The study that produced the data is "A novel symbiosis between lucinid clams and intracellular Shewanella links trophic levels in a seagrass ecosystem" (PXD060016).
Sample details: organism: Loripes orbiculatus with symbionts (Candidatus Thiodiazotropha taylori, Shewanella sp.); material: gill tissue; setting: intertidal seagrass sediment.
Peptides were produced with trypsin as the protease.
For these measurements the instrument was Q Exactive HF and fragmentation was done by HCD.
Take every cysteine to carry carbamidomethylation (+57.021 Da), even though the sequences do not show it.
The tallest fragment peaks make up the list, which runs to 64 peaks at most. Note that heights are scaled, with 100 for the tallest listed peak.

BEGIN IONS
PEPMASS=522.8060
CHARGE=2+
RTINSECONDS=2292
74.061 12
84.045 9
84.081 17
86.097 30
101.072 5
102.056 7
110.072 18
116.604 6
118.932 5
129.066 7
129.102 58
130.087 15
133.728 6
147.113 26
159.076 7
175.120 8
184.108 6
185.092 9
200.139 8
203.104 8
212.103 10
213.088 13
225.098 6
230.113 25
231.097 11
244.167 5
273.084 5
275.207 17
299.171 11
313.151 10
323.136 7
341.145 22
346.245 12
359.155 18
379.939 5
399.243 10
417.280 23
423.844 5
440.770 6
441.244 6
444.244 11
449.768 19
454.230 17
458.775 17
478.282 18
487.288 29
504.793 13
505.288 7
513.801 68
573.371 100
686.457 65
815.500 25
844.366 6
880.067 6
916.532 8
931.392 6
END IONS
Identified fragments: 147.113 = y1; 275.207 = y2; 346.245 = y3; 417.280 = y4; 573.371 = y6; 686.457 = y7; 815.500 = y8; 458.775 = y9^2; 487.288 = y10^2; 129.066 = b2; 230.113 = b3; 359.155 = b4; 129.102 = y1-H2O; 130.087 = y1-NH3; 399.243 = y8-H2O^2; 449.768 = y9-H2O^2; 478.282 = y10-H2O^2; 212.103 = b3-H2O; 341.145 = b4-H2O; 454.230 = b5-H2O; 441.244 = b10-NH3^2; 101.072 = a2; 513.801 = p-H2O^2; 159.076 = int. GT; 200.139 = int. AK; 203.104 = int. TE-CO; 213.088 = int. TE-H2O; 231.097 = int. TE; 299.171 = int. GVAA; 74.061 = imm T; 84.045 = imm E-H2O; 84.081 = imm K-NH3; 86.097 = imm L/I; 102.056 = imm E
ID: AGTELGVAAKK
Certainty: firm
Other candidates: none
Modified residues: none
Elemental formula: C45H81N13O15
Theoretical neutral mass: 1043.5975 Da
Explained intensity: 82%
Bonds covered: 9 of 10
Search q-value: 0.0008
From protein: Adenylate kinase (adk, A0A9E4U0F0)
Position in protein: 41-51
Residues whose order the peaks leave open: G6-V7